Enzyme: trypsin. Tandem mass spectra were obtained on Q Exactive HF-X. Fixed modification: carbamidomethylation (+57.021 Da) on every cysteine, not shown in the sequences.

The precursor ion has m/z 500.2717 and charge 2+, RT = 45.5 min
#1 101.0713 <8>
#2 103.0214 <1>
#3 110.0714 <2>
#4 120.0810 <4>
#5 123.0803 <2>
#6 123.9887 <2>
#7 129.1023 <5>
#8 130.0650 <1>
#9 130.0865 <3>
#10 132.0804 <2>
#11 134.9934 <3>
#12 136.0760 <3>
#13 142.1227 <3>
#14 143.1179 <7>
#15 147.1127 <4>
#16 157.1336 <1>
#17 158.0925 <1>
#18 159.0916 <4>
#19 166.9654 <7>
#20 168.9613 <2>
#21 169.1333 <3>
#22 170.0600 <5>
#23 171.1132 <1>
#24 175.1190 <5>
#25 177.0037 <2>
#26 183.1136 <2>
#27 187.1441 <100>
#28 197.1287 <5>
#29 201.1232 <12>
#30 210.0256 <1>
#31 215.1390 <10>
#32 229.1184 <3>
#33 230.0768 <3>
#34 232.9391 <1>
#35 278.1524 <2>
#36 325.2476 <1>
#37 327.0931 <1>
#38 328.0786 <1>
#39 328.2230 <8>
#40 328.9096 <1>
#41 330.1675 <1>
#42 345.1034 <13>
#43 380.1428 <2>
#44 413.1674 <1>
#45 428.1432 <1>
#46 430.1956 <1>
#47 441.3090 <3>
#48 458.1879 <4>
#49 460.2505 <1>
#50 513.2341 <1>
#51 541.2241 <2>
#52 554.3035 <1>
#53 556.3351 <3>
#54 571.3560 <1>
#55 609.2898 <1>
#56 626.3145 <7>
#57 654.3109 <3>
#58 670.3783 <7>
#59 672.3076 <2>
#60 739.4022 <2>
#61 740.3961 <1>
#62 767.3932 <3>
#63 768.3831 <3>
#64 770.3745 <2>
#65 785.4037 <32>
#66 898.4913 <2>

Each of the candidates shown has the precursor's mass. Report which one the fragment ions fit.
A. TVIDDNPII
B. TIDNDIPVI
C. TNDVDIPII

Answer: B
The matched b and y ions number 2 for A, 8 for B and 2 for C.

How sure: very high, 99%
Fragment ions: a2+ (187.1441), y7+ (785.4037), internal DND (345.1034), internal ID-CO (201.1232), b2+ (215.1390), y3+ (328.2230), y6+ (670.3783), b2-H2O+ (197.1287), internal IDND (458.1879), y4+ (441.3090), internal ID (229.1184), b6-H2O+ (654.3109), y5+ (556.3351), y7-NH3+ (768.3831), y7-H2O+ (767.3932), internal DN (230.0768), b5-H2O+ (541.2241), y8+ (898.4913), b3+ (330.1675)